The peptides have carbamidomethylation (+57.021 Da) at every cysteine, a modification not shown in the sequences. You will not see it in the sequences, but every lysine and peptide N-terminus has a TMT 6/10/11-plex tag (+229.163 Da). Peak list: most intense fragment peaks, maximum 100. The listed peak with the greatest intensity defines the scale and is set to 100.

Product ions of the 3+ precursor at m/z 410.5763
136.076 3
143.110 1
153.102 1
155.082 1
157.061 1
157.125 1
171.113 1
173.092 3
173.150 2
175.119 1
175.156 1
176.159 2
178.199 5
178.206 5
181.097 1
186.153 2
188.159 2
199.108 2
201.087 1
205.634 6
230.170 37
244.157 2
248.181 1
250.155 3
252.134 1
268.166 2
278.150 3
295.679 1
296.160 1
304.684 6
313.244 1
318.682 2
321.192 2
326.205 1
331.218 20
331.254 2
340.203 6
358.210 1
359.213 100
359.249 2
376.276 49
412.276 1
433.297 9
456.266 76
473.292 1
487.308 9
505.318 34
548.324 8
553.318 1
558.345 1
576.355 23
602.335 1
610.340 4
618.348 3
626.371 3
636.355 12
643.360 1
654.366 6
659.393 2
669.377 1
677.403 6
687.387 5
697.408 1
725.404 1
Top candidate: EPPTAEK
Reliability: secure, 99%
Competing matches: none close
Molecular formula: C49[13C]8H94N10[15N]2O17; Precursor mass error: +0.1 ppm; Source protein: Protein ERGIC-53 (Lman1, Q9D0F3); Taxon: Mus musculus; Neutral mass: 1228.707 Da
Peak annotations:
b1 359.21
b2 456.27
y1 376.28
tag ion 230.17
y2 505.32
y3 576.36
a1 331.22
b4-H2O 636.36
y2-H2O 487.31
b4 654.37
y4 677.40
a4 626.37
internal PPT-H2O 278.15
internal TA 173.09
y2-H2O++ 244.16
y4-H2O 659.39
y1-NH3 359.25
internal PT 199.11
internal PT-H2O 181.10
internal TA-H2O 155.08
y3-H2O 558.35
internal PPT 296.16
a5 697.41
b3 553.32
internal PT-CO 171.11
b5 725.40
internal AE 201.09

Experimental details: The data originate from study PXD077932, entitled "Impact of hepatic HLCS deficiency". Material from Mus musculus was analysed. Sample conditions: run type: fraction series; material: liver; genotype: Hlcs floxed; time: 24 h fasted; tmt mix: eGFP-injected control and iCre-injected Hlcs liver knockout; fraction: 19. The proteins underwent trypsin digestion. MS2 spectra: HCD, acquired on Orbitrap Fusion Lumos.